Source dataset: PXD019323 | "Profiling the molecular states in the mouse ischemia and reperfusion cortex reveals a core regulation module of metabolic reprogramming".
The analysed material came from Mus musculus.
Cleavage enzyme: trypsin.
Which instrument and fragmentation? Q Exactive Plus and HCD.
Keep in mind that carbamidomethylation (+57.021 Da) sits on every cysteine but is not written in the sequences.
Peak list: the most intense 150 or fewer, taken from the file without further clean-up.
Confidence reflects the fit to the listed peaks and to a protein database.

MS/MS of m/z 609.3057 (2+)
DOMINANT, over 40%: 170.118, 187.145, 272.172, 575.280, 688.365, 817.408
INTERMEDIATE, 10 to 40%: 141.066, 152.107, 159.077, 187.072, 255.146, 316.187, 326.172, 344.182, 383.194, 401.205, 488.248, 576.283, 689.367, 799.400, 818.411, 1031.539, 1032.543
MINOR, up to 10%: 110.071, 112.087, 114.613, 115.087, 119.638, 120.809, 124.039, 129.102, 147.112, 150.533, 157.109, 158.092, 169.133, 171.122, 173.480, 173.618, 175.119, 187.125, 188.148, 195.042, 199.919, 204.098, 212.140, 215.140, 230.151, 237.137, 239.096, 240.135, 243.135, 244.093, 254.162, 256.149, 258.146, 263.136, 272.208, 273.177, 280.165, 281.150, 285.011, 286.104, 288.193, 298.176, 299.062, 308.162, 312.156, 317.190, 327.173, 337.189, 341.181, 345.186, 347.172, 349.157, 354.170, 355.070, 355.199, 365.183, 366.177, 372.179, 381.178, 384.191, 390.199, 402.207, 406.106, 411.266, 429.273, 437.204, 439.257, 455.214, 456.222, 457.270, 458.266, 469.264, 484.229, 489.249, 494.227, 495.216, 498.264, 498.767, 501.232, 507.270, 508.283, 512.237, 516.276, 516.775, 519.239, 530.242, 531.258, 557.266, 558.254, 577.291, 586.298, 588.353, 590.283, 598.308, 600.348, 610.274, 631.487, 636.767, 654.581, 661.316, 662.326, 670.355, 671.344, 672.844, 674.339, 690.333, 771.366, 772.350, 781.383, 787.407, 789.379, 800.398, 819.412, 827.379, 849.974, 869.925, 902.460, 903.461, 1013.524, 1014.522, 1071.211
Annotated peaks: y(1) +R (175.12) | y(2) +P (272.17) | y(4) +SE (488.25) | y(5) +S (575.28) | y(6) +L (688.37) | y(8) +K(+86.04)E (1031.54) | y(8)++ (516.28) | b(2) +GE (187.07) | b(3) +K(+86.04) (401.21) | y(1)-H2O (157.11) | y(1)-NH3 (158.09) | y(2)-H2O (254.16) | y(2)-NH3 (255.15) | y(3)-NH3 (384.19) | y(5)-H2O (557.27) | y(5)-NH3 (558.25) | y(6)-H2O (670.36) | y(6)-NH3 (671.34) | y(7)-H2O (799.40) | y(8)-H2O (1013.52) | y(8)-H2O++ (507.27) | b(3)-H2O (383.19) | b(4)-H2O (512.24) | a(2) (159.08) | int(EL-CO) (215.14) | int(EL) (243.14) | int(EK(+86.04)-CO) (316.19) | int(EK(+86.04)-H2O) (326.17) | int(EK(+86.04)) (344.18) | int(K(+86.04)EL-H2O) (439.26) | int(K(+86.04)EL) (457.27) | immonium R-NH3 (112.09) | y(2)-NH3 iso1 (256.15) | y(2) iso1 (273.18) | int(EK(+86.04)-CO) iso1 (317.19) | int(EK(+86.04)-H2O) iso1 (327.17) | int(EK(+86.04)) iso1 (345.19) | b(3) iso1 (402.21) | y(4) iso1 (489.25) | y(8)++ iso1 (516.78) | y(5) iso1 (576.28) | y(5) iso2 (577.29) | y(6) iso1 (689.37) | y(7)-H2O iso1 (800.40) | y(8)-H2O iso1 (1014.52) | y(8) iso1 (1032.54)
Assignment: GEK(+86.04)ELSSEPR 0.90
Mods: hydroxyisobutyrylation on K3
Calculated monoisotopic mass: 1216.5935 Da
Precursor mass error: +2.7 ppm
Intensity explained: 57%
Bonds covered: 7 of 9
Species: Mus musculus
Neutral mass: 1216.597 Da
Residues whose order the peaks leave open: G1-E2, S7-E8